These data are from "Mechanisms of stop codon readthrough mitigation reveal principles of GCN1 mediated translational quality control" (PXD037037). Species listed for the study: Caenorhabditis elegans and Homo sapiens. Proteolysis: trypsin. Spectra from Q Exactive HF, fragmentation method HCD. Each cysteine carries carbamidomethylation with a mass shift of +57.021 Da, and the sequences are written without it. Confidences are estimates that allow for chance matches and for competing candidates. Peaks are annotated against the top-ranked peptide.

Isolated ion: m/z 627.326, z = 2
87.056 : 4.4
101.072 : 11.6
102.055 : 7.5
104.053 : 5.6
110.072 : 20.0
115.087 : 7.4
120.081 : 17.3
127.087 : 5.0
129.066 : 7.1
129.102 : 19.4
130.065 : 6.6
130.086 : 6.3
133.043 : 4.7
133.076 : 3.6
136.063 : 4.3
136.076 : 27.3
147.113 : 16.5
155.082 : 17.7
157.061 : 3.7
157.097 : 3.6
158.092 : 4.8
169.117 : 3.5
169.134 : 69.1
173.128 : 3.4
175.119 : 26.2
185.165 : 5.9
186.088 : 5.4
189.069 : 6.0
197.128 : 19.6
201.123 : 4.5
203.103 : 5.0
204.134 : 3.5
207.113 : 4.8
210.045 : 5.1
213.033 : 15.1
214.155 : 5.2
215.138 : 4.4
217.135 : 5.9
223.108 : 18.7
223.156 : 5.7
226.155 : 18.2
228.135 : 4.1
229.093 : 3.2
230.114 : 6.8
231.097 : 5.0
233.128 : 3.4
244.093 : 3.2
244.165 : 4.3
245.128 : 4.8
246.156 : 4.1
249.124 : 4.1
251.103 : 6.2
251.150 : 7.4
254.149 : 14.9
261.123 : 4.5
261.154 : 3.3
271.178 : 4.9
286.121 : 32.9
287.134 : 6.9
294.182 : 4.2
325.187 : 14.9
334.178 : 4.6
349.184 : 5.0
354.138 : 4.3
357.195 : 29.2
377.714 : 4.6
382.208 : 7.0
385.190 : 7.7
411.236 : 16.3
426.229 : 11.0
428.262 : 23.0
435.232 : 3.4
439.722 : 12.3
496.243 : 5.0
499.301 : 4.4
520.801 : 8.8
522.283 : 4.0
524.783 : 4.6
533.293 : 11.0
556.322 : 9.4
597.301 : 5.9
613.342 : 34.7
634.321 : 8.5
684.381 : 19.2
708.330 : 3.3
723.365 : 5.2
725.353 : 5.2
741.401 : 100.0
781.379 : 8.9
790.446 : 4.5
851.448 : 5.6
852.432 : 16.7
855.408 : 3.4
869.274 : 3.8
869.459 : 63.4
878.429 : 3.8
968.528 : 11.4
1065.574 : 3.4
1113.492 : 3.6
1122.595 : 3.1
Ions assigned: 175.119 -> y1 +R, 428.262 -> y4 +PGV, 499.301 -> y5 +A, 556.322 -> y6 +G, 613.342 -> y7 +G, 684.381 -> y8 +A, 741.401 -> y9 +G, 869.459 -> y10 +Q, 435.232 -> y10^2+, 968.528 -> y11 +V, 1065.574 -> y12 +P, 533.293 -> y12^2+, 1122.595 -> y13 +G, 189.069 -> b2 +MG, 286.121 -> b3 +P, 385.190 -> b4 +V, 158.092 -> y1-NH3, 411.236 -> y4-NH3, 334.178 -> y8-NH3^2+, 852.432 -> y10-NH3, 524.783 -> y12-NH3^2+, 357.195 -> a4, 186.088 -> internal GAG, 254.149 -> internal GPV, 325.187 -> internal PVQ, 382.208 -> internal GPVQ, 101.072 -> imm. Q, 104.053 -> imm. M
Plausible peptides:
  MGPVQGAGGAPGVR [firm]
PTMs: none
Theoretical neutral mass: 1252.6346 Da
Matched intensity: 46%
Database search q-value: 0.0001
Protein's organism: Caenorhabditis elegans
Precursor neutral mass: 1252.637 Da
Order not fixed by the main ion series: P11-V13